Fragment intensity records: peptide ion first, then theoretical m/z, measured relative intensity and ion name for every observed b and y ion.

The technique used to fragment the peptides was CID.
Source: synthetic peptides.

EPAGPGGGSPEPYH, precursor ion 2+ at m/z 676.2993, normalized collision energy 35
1) [319.140,40] [y2]
2) [355.161,10] [b4]
3) [416.193,629] [y3]
4) [499.222,539] [y10²⁺]
5) [527.733,519] [y11²⁺]
6) [545.235,50] [y4]
7) [563.252,460] [y12²⁺]
8) [566.257,10] [b7]
9) [611.778,60] [y13²⁺]
10) [623.278,20] [b8]
11) [642.288,999] [y5]
12) [710.310,50] [b9]
13) [729.320,250] [y6]
14) [786.342,390] [y7]
15) [843.363,460] [y8]
16) [900.385,270] [y9]
17) [936.406,100] [b11]
18) [997.437,280] [y10]
19) [1033.458,10] [b12]
20) [1054.459,70] [y11]
21) [1125.496,40] [y12]
22) [1196.522,90] [b13]

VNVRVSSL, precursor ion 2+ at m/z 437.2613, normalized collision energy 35
1) [132.102,110] [y1]
2) [214.119,569] [b2]
3) [219.134,500] [y2]
4) [284.682,20] [b5²⁺]
5) [306.166,140] [y3]
6) [313.187,180] [b3]
7) [328.198,20] [b6²⁺]
8) [330.706,20] [y6²⁺]
9) [371.714,250] [b7²⁺]
10) [387.727,70] [y7²⁺]
11) [405.234,240] [y4]
12) [469.288,290] [b4]
13) [561.336,519] [y5]
14) [568.357,320] [b5]
15) [655.389,659] [b6]
16) [660.404,999] [y6]
17) [742.421,460] [b7]
18) [774.447,220] [y7]

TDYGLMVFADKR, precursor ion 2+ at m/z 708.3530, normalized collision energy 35
1) [303.214,330] [y2]
2) [418.241,30] [y3]
3) [433.731,20] [y7²⁺]
4) [437.167,60] [b4]
5) [489.278,80] [y4]
6) [490.273,40] [y8²⁺]
7) [518.784,70] [y9²⁺]
8) [550.251,90] [b5]
9) [600.316,999] [y10²⁺]
10) [636.346,420] [y5]
11) [657.829,40] [y11²⁺]
12) [681.291,100] [b6]
13) [735.415,380] [y6]
14) [780.360,110] [b7]
15) [866.455,509] [y7]
16) [927.428,40] [b8]
17) [979.539,90] [y8]
18) [998.465,30] [b9]
19) [1036.561,150] [y9]
20) [1113.492,140] [b10]
21) [1199.624,40] [y10]
22) [1241.587,10] [b11]

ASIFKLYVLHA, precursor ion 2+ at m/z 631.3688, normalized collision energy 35
1) [227.114,150] [y2]
2) [272.160,30] [b3]
3) [340.198,80] [y3]
4) [419.229,30] [b4]
5) [422.258,40] [y7²⁺]
6) [439.266,60] [y4]
7) [461.773,20] [b8²⁺]
8) [495.792,40] [y8²⁺]
9) [518.315,60] [b9²⁺]
10) [547.324,40] [b5]
11) [586.845,999] [b10²⁺]
12) [595.850,260] [y10²⁺]
13) [602.330,529] [y5]
14) [660.408,100] [b6]
15) [715.414,220] [y6]
16) [823.471,90] [b7]
17) [843.509,130] [y7]
18) [922.540,170] [b8]
19) [990.577,50] [y8]
20) [1035.624,609] [b9]